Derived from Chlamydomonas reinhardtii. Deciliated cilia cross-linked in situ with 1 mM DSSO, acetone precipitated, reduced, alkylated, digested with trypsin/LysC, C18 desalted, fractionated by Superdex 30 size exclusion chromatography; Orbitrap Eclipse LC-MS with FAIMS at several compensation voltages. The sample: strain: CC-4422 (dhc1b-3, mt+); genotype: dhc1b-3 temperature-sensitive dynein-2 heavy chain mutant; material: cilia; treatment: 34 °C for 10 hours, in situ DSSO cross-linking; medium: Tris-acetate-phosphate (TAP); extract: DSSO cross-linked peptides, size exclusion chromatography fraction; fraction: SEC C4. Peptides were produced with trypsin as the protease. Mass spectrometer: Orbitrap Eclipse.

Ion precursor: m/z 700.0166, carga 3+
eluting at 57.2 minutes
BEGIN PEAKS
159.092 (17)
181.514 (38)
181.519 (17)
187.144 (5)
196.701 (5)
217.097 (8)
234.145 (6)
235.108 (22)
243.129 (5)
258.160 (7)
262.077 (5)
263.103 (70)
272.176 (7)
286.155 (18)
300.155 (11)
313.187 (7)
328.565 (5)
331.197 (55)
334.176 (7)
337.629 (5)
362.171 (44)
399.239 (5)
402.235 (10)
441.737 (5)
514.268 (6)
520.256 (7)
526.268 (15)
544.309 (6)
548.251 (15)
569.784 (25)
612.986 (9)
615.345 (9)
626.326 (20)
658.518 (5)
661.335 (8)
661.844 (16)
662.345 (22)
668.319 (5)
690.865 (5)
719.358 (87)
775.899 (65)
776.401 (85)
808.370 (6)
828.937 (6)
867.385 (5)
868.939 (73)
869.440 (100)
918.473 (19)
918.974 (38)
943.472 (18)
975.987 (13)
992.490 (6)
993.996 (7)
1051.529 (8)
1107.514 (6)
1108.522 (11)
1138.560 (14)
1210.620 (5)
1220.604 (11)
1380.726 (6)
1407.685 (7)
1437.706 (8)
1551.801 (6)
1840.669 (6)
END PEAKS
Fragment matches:
159.092,Imm-W
234.145,y2
235.108,a2
258.160,int. VW-28
263.103,b2
286.155,int. VW
300.155,int. LDA
313.187,y3-18
331.197,y3
334.176,a3
362.171,b3
399.239,int. VWL
402.235,y4
514.268,int. DVWL
520.256,a4
526.268,y11^2
544.309,y6
548.251,b4
569.784,y12^2
615.345,y7
626.326,y13^2
661.335,b5
661.844,y14^2
662.345,y14^2 13C
719.358,y15^2
775.899,y16^2
776.401,y16^2 13C
868.939,y17^2
869.440,y17^2 13C
918.473,y18^2
918.974,y18^2 13C
975.987,y19^2
1051.529,y11
1138.560,y12
1437.706,y15
Best hit: FDVWLDALSGNHQAAAAPSK
Confidence in the match: very strong
Calculated mass: 2097.0280 Da
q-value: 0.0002
From protein: Uncharacterized protein (CHLRE_01g009850v5, A0A2K3E5B7)
Location: 710-729
Organism: Chlamydomonas reinhardtii
Neutral mass: 2097.028 Da
Order taken from the database: G10-Q13, S19-K20